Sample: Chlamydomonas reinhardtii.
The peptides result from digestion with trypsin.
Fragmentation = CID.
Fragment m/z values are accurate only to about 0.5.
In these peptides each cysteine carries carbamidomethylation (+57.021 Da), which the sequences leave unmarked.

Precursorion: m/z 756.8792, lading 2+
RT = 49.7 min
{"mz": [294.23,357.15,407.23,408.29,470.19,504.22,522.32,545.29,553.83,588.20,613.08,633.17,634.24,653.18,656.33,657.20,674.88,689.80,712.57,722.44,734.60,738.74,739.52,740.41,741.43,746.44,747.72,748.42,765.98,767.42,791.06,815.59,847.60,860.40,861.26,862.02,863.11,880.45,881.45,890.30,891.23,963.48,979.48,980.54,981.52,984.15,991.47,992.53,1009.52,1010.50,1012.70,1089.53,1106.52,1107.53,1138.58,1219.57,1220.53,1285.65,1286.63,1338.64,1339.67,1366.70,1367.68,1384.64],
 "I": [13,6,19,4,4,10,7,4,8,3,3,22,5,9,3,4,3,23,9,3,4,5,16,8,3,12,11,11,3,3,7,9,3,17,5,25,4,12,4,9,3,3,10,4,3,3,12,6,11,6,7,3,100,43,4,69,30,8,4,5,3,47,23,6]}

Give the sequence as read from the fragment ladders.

From precursor m/z 756.8792 and charge 2+, the neutral mass comes to 1511.744 Da.

From the C-terminus, the y series, with water plus one proton (19.018) as its origin:
y2 294.23: +275.21 = perhaps C(+57.02) + D, or F + K/Q, or K/Q + M(+15.99) (order unknown)
y3 407.23: +113.00 = L/I
y4 522.32: +115.09 = D
y5 653.18: +130.86 = M
y6 767.42: +114.24 = N
y7 880.45: +113.03 = L/I
y8 1009.52: +129.07 = E
y9 1138.58: +129.06 = E
y10 1285.65: +147.07 = F
The gap from the last y ion to the whole peptide (MH+) is 227.10, which corresponds to perhaps A + R, or K/Q + V, or L/I + N (order unknown)

For the b series, read from the N-terminus and start from a proton (1.007):
b? 504.22: +503.21 = an open gap
b? 633.17: +128.95 = E
b? 746.44: +113.27 = L/I
b? 860.40: +113.96 = N
b? 991.47: +131.07 = M
b? 1106.52: +115.05 = D
b? 1219.57: +113.05 = L/I
b? 1366.70: +147.13 = F
Subtract the last b ion from the whole peptide (MH+, less water): 128.04 = K/Q

Sequence with mass gaps: {227.10}FEELNMDLF(K/Q). L stands for leucine or isoleucine, which have the same mass.

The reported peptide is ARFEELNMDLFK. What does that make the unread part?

227.10 Da is AR, whose residues add up to 227.138.
The whole peptide comes to 1511.744 Da, against 1511.744 measured.

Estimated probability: 0.99
Interpreted peaks: [(294.23, "y2 +FK"), (407.23, "y3 +L"), (522.32, "y4 +D"), (653.18, "y5 +M"), (767.42, "y6 +N"), (880.45, "y7 +L"), (1009.52, "y8 +E"), (1138.58, "y9 +E"), (1285.65, "y10 +F"), (504.22, "b4"), (633.17, "b5 +E"), (746.44, "b6 +L"), (860.40, "b7 +N"), (991.47, "b8 +M"), (1106.52, "b9 +D"), (1219.57, "b10 +L"), (1366.70, "b11 +F"), (712.57, "y11-H2O²⁺"), (357.15, "b3-H2O"), (1089.53, "b9-NH3"), (963.48, "a8"), (1338.64, "a11"), (747.72, "p-H2O²⁺"), (408.29, "y3 M+1"), (634.24, "b5 M+1"), (861.26, "b7 M+1"), (881.45, "y7 M+1"), (1010.50, "y8 M+1"), (1107.53, "b9 M+1"), (1220.53, "b10 M+1"), (1286.63, "y10 M+1"), (1367.68, "b11 M+1")]